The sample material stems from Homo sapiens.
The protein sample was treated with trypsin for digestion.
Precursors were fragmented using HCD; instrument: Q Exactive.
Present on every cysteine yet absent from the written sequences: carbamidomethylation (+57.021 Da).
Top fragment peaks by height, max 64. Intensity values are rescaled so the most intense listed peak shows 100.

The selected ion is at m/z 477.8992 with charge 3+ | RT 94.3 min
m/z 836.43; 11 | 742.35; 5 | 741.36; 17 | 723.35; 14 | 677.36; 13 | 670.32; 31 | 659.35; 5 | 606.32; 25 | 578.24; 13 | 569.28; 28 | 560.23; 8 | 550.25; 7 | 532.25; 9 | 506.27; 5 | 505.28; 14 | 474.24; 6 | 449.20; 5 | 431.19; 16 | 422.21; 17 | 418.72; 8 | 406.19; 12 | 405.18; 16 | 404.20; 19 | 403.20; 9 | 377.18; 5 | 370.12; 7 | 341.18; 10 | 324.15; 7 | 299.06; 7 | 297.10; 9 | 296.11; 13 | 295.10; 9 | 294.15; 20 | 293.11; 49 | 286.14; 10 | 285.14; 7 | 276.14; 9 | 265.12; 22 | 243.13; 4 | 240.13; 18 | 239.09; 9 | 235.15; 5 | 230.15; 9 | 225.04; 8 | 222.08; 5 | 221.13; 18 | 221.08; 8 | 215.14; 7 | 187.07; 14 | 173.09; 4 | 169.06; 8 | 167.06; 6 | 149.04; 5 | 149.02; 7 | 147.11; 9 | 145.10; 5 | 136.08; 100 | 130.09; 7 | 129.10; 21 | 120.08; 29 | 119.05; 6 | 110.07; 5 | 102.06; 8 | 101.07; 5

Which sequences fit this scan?
#1 EGVYELATFQM(+15.99)K 99%

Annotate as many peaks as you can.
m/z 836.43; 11 [y7-H2O] | 742.35; 5 [none] | 741.36; 17 [y6] | 723.35; 14 [y6-H2O] | 677.36; 13 [y6-CH4SO] | 670.32; 31 [y5] | 659.35; 5 [none] | 606.32; 25 [y5-CH4SO] | 578.24; 13 [b5] | 569.28; 28 [y4] | 560.23; 8 [b5-H2O] | 550.25; 7 [a5] | 532.25; 9 [none] | 506.27; 5 [none] | 505.28; 14 [y4-CH4SO] | 474.24; 6 [none] | 449.20; 5 [b4] | 431.19; 16 [b4-H2O] | 422.21; 17 [y3] | 418.72; 8 [y7-H2O(2+)] | 406.19; 12 [int YEL] | 405.18; 16 [y3-NH3] | 404.20; 19 [y3-H2O] | 403.20; 9 [none] | 377.18; 5 [int TFQ] | 370.12; 7 [none] | 341.18; 10 [none] | 324.15; 7 [none] | 299.06; 7 [none] | 297.10; 9 [none] | 296.11; 13 [none] | 295.10; 9 [none] | 294.15; 20 [y2] | 293.11; 49 [int YE] | 286.14; 10 [b3] | 285.14; 7 [y4(2+)] | 276.14; 9 [y2-H2O] | 265.12; 22 [int YE-CO] | 243.13; 4 [int EL] | 240.13; 18 [none] | 239.09; 9 [none] | 235.15; 5 [none] | 230.15; 9 [y2-CH4SO] | 225.04; 8 [none] | 222.08; 5 [none] | 221.13; 18 [none] | 221.08; 8 [none] | 215.14; 7 [int EL-CO] | 187.07; 14 [b2] | 173.09; 4 [int AT] | 169.06; 8 [b2-H2O] | 167.06; 6 [none] | 149.04; 5 [none] | 149.02; 7 [none] | 147.11; 9 [y1] | 145.10; 5 [int AT-CO] | 136.08; 100 [Imm-Y] | 130.09; 7 [y1-NH3] | 129.10; 21 [y1-H2O] | 120.08; 29 [Imm-F] | 119.05; 6 [none] | 110.07; 5 [none] | 102.06; 8 [a1] | 101.07; 5 [Imm-Q]

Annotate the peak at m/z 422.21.
The peak at m/z 422.21 comes from y3, that is, the last 3 residues (QMK), charge 1+.

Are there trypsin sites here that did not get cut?
Zero missed sites.

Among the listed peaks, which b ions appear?
b2, b3, b4 and b5.